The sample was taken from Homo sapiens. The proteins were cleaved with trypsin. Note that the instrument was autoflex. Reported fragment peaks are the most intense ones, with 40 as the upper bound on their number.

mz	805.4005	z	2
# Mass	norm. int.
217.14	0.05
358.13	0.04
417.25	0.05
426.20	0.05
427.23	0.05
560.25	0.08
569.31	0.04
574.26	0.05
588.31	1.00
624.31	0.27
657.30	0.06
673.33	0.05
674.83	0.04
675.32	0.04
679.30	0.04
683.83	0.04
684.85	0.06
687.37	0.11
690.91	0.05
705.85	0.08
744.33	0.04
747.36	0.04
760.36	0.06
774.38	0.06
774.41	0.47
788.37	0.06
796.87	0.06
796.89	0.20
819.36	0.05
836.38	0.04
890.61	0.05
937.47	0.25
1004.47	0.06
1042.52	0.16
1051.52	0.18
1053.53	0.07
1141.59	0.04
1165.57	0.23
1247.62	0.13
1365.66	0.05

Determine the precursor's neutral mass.
With 1.00728 as the proton mass, (m/z − 1.00728) × 2 = 1608.786 Da.

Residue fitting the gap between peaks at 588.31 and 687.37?
Gap: 99.06 | Match: valine (V) | Residue mass: 99.07

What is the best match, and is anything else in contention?
MLSLNNYSVPQSTR (confident, 99%)

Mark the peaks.
588.31: y5, 774.41: y7, 937.47: y8, 1165.57: y10, 796.89: parent-NH3++, 1051.52: y9, 1247.62: b11, 687.37: y6, 1004.47: b9-H2O, 217.14: a2, 1365.66: y12, 819.36: b7-NH3, 427.23: b4-H2O, 673.33: b6, 674.83: y12-NH3++

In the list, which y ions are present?
y5, y6, y7, y8, y9, y10 and y12.